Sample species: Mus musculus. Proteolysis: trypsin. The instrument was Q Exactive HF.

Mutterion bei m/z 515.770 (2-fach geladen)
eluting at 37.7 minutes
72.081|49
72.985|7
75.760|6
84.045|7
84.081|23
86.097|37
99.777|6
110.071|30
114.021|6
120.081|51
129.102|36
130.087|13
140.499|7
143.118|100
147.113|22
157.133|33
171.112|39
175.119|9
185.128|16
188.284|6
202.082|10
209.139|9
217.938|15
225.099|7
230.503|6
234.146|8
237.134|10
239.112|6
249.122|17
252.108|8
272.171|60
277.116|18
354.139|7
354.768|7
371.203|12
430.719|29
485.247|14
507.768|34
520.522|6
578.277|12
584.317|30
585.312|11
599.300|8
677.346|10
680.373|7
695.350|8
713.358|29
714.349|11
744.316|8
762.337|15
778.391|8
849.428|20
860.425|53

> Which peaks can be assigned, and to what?
143.118 = a2, 860.425 = y7, 120.081 = imm F, 72.081 = imm V, 171.112 = b2, 129.102 = y1-H2O, 110.071 = imm H, 584.317 = y5, 430.719 = y7++, 713.358 = y6, 84.081 = imm K-NH3, 147.113 = y1, 277.116 = internal-FE, 249.122 = internal-FE-CO, 485.247 = y4, 130.087 = y1-NH3, 371.203 = y3, 585.312 = y5 M+1, 714.349 = y6 M+1, 695.350 = y6-H2O, 234.146 = y2, 252.108 = internal-NH, 225.099 = internal-HS, 84.045 = imm E-H2O

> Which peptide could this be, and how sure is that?
1) AVFEVNHSK | secure

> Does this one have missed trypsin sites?
None were missed.

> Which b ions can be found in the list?
b2.